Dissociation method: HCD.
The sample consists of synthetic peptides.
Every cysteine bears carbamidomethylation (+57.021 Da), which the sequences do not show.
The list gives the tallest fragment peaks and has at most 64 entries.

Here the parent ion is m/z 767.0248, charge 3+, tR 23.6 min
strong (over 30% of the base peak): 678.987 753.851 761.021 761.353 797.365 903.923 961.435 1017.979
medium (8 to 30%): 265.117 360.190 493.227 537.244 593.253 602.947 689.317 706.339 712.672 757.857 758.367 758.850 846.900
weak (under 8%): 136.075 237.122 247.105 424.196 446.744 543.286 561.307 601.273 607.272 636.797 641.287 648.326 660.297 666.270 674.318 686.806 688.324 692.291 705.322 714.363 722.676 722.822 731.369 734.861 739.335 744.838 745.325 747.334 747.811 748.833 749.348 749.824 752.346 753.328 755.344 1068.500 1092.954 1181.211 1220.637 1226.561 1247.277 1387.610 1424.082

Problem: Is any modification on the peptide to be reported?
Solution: No, none to report.

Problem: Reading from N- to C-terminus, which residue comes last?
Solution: That is arginine (R).

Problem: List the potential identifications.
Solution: YTIDNVSPHAQPEEEERER (99%)

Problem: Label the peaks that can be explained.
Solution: 797.37 y13^2+ | 761.35 prec-17^3+ | 961.44 y16^2+ | 678.99 y17^3+ | 753.85 y12^2+ | 761.02 prec-18^3+ | 1017.98 y17^2+ | 903.92 y15^2+ | 846.90 y14^2+ | 265.12 b2 | 712.67 y18^3+ | 689.32 b6-17 | 493.23 b4 | 360.19 b3-18 | 537.24 y8^2+ | 706.34 b6 | 688.32 b6-18 | 237.12 a2 | 136.08 imm Y | 641.29 y16^3+ | 601.27 y9^2+ | 636.80 y10^2+ | 607.27 b5 | 247.11 b2-18 | 705.32 y11^2+ | 745.33 y12-17^2+ | 744.84 y12-18^2+ | 1068.50 y18^2+ | 424.20 y6^2+ | 1226.56 b11